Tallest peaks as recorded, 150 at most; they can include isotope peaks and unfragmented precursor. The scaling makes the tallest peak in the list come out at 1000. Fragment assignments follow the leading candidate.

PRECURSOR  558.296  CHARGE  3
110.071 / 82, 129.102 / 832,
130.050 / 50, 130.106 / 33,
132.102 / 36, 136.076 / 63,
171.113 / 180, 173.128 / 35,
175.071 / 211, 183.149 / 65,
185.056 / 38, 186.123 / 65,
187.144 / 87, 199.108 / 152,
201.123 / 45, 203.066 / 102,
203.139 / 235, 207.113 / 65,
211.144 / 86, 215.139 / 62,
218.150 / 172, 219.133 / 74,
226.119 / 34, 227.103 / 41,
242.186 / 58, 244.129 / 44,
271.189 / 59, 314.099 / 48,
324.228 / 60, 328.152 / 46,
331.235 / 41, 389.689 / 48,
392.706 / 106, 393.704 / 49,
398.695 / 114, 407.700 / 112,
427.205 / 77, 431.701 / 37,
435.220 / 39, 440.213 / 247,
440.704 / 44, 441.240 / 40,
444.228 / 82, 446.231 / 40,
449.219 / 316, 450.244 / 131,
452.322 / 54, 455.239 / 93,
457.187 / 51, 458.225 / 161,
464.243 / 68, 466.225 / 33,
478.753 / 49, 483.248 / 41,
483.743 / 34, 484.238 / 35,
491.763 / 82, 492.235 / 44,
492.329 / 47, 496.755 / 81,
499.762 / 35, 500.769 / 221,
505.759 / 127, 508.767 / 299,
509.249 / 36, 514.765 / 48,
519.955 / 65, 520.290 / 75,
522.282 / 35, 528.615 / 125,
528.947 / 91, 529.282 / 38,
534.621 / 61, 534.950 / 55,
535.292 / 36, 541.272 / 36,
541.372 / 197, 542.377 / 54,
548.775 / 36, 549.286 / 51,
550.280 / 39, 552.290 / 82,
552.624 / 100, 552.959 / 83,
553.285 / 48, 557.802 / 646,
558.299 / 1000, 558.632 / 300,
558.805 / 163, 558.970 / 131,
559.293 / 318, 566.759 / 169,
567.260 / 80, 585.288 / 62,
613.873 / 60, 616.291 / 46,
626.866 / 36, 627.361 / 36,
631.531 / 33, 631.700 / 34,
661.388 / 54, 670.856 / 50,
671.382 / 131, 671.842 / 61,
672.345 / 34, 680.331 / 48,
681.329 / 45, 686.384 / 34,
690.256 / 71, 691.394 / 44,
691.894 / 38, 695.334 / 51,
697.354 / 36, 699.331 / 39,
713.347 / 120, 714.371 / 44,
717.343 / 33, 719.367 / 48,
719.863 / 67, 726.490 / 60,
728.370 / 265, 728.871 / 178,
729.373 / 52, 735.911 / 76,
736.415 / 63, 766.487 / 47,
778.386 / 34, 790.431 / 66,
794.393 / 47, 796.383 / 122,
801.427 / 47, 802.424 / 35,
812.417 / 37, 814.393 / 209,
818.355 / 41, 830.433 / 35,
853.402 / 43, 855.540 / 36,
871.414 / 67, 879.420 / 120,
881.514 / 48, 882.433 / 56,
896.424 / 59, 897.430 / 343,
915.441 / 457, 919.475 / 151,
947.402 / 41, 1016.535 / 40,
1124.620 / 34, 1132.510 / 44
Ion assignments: y2 (218.150); y3 (331.235); y5 (541.372); y5^2+ (271.189); y7 (726.490); y8 (855.540); y11^2+ (613.873); y12^2+ (671.382); y13^2+ (735.911); y14^3+ (519.955); b2 (203.066); b6 (690.256); b7 (818.355); b8 (947.402); b10 (1132.510); b10^2+ (566.759); b13^2+ (728.370); y2-NH3 (201.123); b2-H2O (185.056); b3-H2O (314.099); b13-H2O^2+ (719.367); b13-NH3^2+ (719.863); a2 (175.071); p-H2O^3+ (552.290); p-NH3^3+ (552.624); p^3+ (558.299); int(PLL) (324.228); int(KPLL) (452.322); y14^3+ iso1 (520.290); y5 iso1 (542.377); p-NH3^3+ iso1 (552.959); p^3+ iso1 (558.632); p^3+ iso2 (558.970); b10^2+ iso1 (567.260); b13^2+ iso1 (728.871); b13^2+ iso2 (729.373); y13^2+ iso1 (736.415)
Top hit: DSEDKDKEGKPLLKA
Conf.: 99%
Elemental formula: C71H121N19O27
Theoretical neutral mass: 1671.8679 Da
Species: Homo sapiens
Precursor neutral mass: 1671.866 Da
Probable second peptide in the scan: TPEEKQTTIA (2+), giving b2 (199.108); y2 (203.139); b3 (328.152); b5 (585.288); y6 (661.388); b6 (713.347); y7 (790.431); b7 (814.393); b8 (915.441); y8 (919.475)

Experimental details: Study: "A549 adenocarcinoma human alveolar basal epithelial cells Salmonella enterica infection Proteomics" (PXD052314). Species listed for the study: Escherichia coli and Homo sapiens. Sample details: strain: A549; material: cells. The peptides under study were measured in the absence of a protease digestion step. Instrument and fragmentation method: Orbitrap Exploris 480, HCD.